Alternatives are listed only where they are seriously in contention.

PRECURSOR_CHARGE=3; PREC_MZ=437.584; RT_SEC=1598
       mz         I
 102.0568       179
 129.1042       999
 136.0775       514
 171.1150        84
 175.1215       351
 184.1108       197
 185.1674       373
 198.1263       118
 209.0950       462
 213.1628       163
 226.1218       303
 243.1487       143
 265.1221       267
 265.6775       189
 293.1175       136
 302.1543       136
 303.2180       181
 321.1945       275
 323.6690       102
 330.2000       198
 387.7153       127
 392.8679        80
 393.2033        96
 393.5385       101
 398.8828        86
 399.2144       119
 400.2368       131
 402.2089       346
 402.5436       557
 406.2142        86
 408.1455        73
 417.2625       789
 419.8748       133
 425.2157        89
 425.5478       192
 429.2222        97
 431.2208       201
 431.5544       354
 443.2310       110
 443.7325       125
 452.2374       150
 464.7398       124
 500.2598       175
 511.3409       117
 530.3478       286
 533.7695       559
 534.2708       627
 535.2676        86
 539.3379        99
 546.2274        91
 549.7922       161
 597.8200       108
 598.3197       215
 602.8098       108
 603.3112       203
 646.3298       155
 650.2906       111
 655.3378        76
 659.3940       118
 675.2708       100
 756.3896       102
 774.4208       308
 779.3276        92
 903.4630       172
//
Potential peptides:
  VIVAATTGGH(+57.02)TAR: 0.35
Observed mass: 1309.730 Da
Fragment ions:
y1: 175.1215
a2: 185.1674
b2: 213.1628
y8++: 429.2222
y9++: 464.7398
y10++: 500.2598
y11++: 549.7922
y12-NH3++: 597.8200
y5: 598.3197
y6: 655.3378
y7: 756.3896

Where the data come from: Recorded for this sample: material: bacterial cells; medium: meat simulation medium; time: exponential growth phase. The proteins had been digested by trypsin. Tandem mass spectra were obtained on Q Exactive HF-X by means of HCD fragmentation.